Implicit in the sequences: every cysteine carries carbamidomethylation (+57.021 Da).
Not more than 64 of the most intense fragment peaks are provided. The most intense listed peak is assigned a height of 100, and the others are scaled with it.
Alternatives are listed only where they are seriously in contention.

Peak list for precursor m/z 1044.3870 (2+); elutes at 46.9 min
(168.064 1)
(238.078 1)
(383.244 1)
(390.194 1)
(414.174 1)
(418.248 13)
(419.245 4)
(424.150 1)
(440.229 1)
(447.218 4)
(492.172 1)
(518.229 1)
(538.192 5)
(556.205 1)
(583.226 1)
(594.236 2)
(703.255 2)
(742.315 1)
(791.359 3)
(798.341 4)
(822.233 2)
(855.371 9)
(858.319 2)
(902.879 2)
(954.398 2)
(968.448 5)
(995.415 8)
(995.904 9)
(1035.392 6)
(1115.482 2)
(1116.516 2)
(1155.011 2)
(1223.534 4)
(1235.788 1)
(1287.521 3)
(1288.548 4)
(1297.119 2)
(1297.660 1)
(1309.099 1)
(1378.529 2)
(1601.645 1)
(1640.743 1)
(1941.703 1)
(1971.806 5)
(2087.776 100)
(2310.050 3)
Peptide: EGGES(ph)GGFGDM(ox)LGGFM(ox)GGGEK (confident)
Mods: phosphorylation on S5, oxidation on M11 and oxidation on M16; Share of listed intensity explained: 66%; Backbone bonds with an ion: 8 of 20; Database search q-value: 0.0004; Measured neutral mass: 2086.759 Da
Peak assignments:
(168.064 1) "none"
(238.078 1) "none"
(383.244 1) "none"
(390.194 1) "y4"
(414.174 1) "none"
(418.248 13) "none"
(419.245 4) "none"
(424.150 1) "none"
(440.229 1) "none"
(447.218 4) "y5"
(492.172 1) "none"
(518.229 1) "none"
(538.192 5) "none"
(556.205 1) "b7-H3PO4"
(583.226 1) "none"
(594.236 2) "none"
(703.255 2) "b8-H3PO4"
(742.315 1) "none"
(791.359 3) "none"
(798.341 4) "y8"
(822.233 2) "none"
(855.371 9) "y9"
(858.319 2) "y17^2+"
(902.879 2) "none"
(954.398 2) "none"
(968.448 5) "y10"
(995.415 8) "precursor-H3PO4^2+"
(995.904 9) "none"
(1035.392 6) "precursor-H2O^2+"
(1115.482 2) "y11"
(1116.516 2) "none"
(1155.011 2) "none"
(1223.534 4) "y13-CH4SO"
(1235.788 1) "none"
(1287.521 3) "y13"
(1288.548 4) "none"
(1297.119 2) "none"
(1297.660 1) "none"
(1309.099 1) "none"
(1378.529 2) "none"
(1601.645 1) "none"
(1640.743 1) "none"
(1941.703 1) "none"
(1971.806 5) "none"
(2087.776 100) "precursor"
(2310.050 3) "none"

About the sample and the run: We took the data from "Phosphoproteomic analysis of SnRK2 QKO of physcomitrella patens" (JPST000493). Conditions of this sample: organism: Physcomitrella patens. The proteins underwent trypsin digestion. Spectra from TripleTOF 5600.